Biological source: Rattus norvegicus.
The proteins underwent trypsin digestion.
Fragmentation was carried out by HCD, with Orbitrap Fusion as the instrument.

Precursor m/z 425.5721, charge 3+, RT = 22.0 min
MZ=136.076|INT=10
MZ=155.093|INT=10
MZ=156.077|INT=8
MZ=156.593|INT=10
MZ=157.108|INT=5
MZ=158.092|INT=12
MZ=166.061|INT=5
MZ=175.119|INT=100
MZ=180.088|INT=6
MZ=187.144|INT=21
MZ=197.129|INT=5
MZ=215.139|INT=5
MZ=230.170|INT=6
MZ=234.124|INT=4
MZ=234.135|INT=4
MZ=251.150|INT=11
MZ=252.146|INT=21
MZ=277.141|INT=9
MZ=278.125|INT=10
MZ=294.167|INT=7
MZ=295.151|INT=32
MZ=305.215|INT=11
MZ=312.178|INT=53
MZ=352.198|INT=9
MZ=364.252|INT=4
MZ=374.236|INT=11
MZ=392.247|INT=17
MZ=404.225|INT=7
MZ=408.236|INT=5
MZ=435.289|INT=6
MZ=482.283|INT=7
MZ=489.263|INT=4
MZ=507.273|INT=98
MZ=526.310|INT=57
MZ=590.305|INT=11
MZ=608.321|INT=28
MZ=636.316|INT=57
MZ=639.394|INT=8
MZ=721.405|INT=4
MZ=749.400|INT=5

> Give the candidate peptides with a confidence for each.
[+304.2071]-SDELTIHR
Certainty: confident

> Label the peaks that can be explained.
y1 175.119
b2 507.273
y4 526.310
b3 636.316
y2 312.178
y2-NH3 295.151
a3 608.321
int. LT-CO 187.144
b1 392.247
y1-NH3 158.092
whole tag 305.215
int. IH 251.150
y2++ 156.593
int. TIH 352.198
y5 639.394
y2-H2O 294.167
b4 749.400
int. LT 215.139
y3-NH3 408.236
y1-H2O 157.108
int. LT-H2O 197.129
a1 364.252
a4 721.405
b2-H2O 489.263